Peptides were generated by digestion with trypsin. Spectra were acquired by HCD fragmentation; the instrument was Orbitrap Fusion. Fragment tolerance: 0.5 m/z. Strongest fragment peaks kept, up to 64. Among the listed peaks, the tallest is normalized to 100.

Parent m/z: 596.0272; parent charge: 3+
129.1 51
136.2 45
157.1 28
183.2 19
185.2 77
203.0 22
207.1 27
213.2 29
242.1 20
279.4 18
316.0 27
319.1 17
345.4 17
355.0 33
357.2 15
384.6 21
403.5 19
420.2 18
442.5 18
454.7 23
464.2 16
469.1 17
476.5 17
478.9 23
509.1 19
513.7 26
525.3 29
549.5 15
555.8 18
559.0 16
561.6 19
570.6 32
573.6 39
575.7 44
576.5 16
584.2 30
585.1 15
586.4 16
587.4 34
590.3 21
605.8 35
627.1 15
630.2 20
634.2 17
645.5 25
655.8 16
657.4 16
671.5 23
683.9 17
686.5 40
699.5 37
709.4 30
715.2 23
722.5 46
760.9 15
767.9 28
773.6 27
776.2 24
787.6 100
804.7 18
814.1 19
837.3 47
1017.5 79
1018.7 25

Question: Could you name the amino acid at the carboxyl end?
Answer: R = arginine.

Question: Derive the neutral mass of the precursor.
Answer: The expression (m/z − 1.00728) × 3 evaluates to 1785.060 Da.

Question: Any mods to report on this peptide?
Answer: The answer is no.

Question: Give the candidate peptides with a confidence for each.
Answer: IVMAIIKPFKLEEVR
Match confidence: firm

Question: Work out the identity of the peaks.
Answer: y5 = 645.5; y6 = 773.6; y8 = 1017.5; y9²⁺ = 573.6; y10²⁺ = 630.2; y11²⁺ = 686.5; y13²⁺ = 787.6; y14²⁺ = 837.3; b2 = 213.2; y1-H2O = 157.1; a2 = 185.2; prec-H2O³⁺ = 590.3; y8 13C = 1018.7

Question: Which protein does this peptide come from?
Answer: Nitrogen regulatory protein P-II (glnK, A0A1S1P2Q9), residues 3 to 17.

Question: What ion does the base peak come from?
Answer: The ion y13²⁺ gives the peak at m/z 787.6; it corresponds to the last 13 residues (MAIIKPFKLEEVR), charge 2+.